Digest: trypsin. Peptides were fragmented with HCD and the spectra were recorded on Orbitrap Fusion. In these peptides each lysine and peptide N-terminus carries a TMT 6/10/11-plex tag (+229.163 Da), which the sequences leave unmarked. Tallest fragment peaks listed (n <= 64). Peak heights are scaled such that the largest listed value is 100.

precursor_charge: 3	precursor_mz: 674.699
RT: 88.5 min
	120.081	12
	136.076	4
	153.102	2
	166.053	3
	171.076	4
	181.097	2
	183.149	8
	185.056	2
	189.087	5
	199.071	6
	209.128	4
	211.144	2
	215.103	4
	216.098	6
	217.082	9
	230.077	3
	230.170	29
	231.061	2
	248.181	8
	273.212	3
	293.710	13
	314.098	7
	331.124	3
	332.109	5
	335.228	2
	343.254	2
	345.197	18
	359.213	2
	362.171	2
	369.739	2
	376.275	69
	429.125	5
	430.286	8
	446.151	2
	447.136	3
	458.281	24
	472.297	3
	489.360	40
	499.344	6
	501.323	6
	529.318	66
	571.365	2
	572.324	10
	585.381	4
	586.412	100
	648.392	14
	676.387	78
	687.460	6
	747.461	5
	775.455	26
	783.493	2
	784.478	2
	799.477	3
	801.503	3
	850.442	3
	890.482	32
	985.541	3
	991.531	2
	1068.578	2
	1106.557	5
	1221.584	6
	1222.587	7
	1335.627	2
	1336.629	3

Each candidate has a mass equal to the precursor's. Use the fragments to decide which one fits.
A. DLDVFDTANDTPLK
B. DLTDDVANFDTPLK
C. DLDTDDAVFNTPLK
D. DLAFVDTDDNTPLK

Answer: D

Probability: 99%
What each peak is:
120.081	immonium F
183.149	internal PL-CO
189.087	internal DT-CO
199.071	internal DT-H2O
211.144	internal PL
215.103	internal VD
216.098	internal NT
217.082	internal DT
230.077	internal DN
230.170	intact tag
231.061	internal DD
293.710	y_3(2+)
314.098	internal DTD-H2O
331.124	internal DNT
332.109	internal DTD
335.228	y_4-H2O(2+)
345.197	b_1
362.171	internal FVD
376.275	y_1
430.286	a_2
446.151	internal TDDN
447.136	internal DTDD
458.281	b_2
489.360	y_2
501.323	a_3
529.318	b_3
586.412	y_3
648.392	a_4
676.387	b_4
687.460	y_4
747.461	a_5
775.455	b_5
783.493	y_5-H2O
784.478	y_5-NH3
801.503	y_5
890.482	b_6
991.531	b_7
1106.557	b_8
1221.584	b_9
1222.587	b_9 iso1
1335.627	b_10
1336.629	b_10 iso1